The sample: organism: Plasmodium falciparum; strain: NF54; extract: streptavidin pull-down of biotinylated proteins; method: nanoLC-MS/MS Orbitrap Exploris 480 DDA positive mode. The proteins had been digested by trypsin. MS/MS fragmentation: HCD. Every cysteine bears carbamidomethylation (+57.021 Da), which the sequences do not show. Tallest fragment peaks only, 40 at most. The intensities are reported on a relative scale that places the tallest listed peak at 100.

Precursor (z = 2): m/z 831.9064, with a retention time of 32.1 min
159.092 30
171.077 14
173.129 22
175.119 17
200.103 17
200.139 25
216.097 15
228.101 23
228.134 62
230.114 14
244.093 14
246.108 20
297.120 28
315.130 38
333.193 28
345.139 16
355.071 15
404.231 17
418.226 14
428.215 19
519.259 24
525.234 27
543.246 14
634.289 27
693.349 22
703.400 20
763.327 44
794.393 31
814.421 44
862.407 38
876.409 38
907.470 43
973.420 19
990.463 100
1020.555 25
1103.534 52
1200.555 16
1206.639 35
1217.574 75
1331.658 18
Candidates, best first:
  SGTSLNINIEDDAWK 99%
PTMs: none
Formula: C71H111N19O27
Share of listed intensity explained: 58%
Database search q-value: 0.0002
Neutral mass: 1661.798 Da
Ion assignments:
159.092 30 immonium W
171.077 14 ?
173.129 22 ?
175.119 17 ?
200.103 17 ?
200.139 25 int(LN-CO)
216.097 15 ?
228.101 23 b(3)-H2O
228.134 62 int(LN)
230.114 14 ?
244.093 14 ?
246.108 20 b(3)
297.120 28 ?
315.130 38 b(4)-H2O
333.193 28 y(2)
345.139 16 ?
355.071 15 ?
404.231 17 y(3)
418.226 14 ?
428.215 19 b(5)-H2O
519.259 24 y(4)
525.234 27 ?
543.246 14 b(6)-NH3
634.289 27 y(5)
693.349 22 ?
703.400 20 ?
763.327 44 y(6)
794.393 31 ?
814.421 44 ?
862.407 38 ?
876.409 38 y(7)
907.470 43 ?
973.420 19 y(8)-NH3
990.463 100 y(8)
1020.555 25 ?
1103.534 52 y(9)
1200.555 16 y(10)-NH3
1206.639 35 ?
1217.574 75 y(10)
1331.658 18 ?